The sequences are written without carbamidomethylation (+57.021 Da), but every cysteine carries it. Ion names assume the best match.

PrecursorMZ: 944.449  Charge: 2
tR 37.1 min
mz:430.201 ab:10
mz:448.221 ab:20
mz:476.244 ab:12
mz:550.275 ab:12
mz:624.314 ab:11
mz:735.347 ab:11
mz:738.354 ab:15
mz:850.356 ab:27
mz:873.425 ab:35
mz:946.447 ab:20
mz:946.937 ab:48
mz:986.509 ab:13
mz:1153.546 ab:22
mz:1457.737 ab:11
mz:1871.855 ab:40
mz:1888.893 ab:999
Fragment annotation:
m/z 476.244: y4
m/z 1153.546: y10
m/z 448.221: b4
m/z 735.347: b6
m/z 850.356: b7
m/z 430.201: b4-H2O
Top candidate: GDKFTWDSTINFSQNK (strong)
PTMs: none
Molecular formula: C84H122N22O28
Theoretical neutral mass: 1886.8799 Da
Bonds covered: 4 of 15
Protein match: TonB-linked outer membrane protein, SusC/RagA family (SAMN05444388_10228, A0A1M5IBV6)
Organism: Flavobacterium johnsoniae
Observed mass: 1886.883 Da
Stretches of unproven order: G1-F4, T5-W6, S8-F12, S13-K16

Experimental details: The sample was prepared from Flavobacterium johnsoniae. The peptides come from proteins digested with trypsin. The mass spectrometer was timsTOF Pro.